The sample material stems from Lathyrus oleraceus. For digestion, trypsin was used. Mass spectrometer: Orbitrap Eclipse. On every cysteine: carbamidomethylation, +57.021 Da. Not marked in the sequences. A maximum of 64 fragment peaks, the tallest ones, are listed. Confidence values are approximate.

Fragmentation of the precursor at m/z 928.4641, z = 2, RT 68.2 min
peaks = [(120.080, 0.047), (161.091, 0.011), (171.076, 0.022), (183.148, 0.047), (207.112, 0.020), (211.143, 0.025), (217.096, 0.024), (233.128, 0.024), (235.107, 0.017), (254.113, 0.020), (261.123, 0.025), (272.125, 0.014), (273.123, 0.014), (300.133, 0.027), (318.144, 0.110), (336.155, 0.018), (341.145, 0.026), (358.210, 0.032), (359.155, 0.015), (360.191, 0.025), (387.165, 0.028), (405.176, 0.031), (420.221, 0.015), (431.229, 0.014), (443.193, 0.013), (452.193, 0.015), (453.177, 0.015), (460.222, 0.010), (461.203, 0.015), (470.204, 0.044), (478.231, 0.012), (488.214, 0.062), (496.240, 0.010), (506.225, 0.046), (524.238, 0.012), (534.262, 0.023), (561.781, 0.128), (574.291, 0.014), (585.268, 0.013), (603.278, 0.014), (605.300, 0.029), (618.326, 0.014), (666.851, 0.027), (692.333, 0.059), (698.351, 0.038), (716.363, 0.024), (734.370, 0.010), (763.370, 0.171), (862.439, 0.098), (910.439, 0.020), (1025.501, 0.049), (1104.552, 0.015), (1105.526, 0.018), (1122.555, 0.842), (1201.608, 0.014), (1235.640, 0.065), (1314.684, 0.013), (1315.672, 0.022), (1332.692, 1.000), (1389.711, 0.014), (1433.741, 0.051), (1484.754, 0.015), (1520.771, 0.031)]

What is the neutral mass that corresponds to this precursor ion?
Subtract 1.00728 from the m/z and multiply the result by 2: 1854.914 Da.

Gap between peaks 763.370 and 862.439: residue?
The peaks are 99.069 apart, matching valine (V) with residue mass 99.068.

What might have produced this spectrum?
FSTSTPLPYVASANASSR (firm, 99%)

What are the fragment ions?
1332.692 -> y13 | 1122.555 -> y11 | 763.370 -> y8 | 561.781 -> y11^2+ | 318.144 -> b3-H2O | 862.439 -> y9 | 1235.640 -> y12 | 692.333 -> y7 | 1433.741 -> y14 | 1025.501 -> y10 | 120.080 -> F immonium | 183.148 -> int(PL-CO) | 506.225 -> b5-H2O | 405.176 -> b4-H2O | 1520.771 -> y15 | 605.300 -> y6 | 666.851 -> y13^2+ | 261.123 -> int(PY) | 360.191 -> int(PYV) | 211.143 -> int(PL) | 233.128 -> int(PY-CO) | 217.096 -> b2-H2O | 716.363 -> b7-H2O | 534.262 -> y5 | 1315.672 -> y13-NH3 | 207.112 -> a2 | 336.155 -> b3 | 1105.526 -> y11-NH3 | 235.107 -> b2 | 1104.552 -> y11-H2O | 420.221 -> y4 | 431.229 -> int(PYVA) | 618.326 -> y12^2+ | 603.278 -> b6-H2O | 1314.684 -> y13-H2O | 524.238 -> b5 | 734.370 -> b7 | 496.240 -> a5